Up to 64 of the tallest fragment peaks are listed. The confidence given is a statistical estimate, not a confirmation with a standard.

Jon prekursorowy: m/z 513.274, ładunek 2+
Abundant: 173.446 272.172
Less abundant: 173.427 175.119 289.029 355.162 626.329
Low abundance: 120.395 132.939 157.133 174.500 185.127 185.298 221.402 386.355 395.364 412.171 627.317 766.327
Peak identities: 175.12 is y1 +R, 272.17 is y2 +P, 626.33 is y6, 185.13 is b2 +LA, 157.13 is a2, 355.16 is int. PAAD
Match: LATNPAADPR (0.90)
Elemental formula: C43H72N14O15
Matched intensity: 50%
Backbone bonds with an ion: 4 of 9
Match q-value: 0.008
Source protein: Coiled-coil domain-containing protein 136 (Ccdc136, Q3TVA9)
Protein positions: 1054-1063
Species: Mus musculus

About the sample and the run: The sample analysed here came from Mus musculus. Immunoprecipitation of SLX/SLXL1 from mouse testis lysate followed by mass spectrometry. Testes from wild type, Slx knockout, Slxl1 knockout and double knockout males were compared to identify interacting proteins. Sample details: material: testis lysate; treatment: SLX/SLXL1 antibody immunoprecipitation. Protease for the digest: trypsin. The experiment used HCD for fragmentation.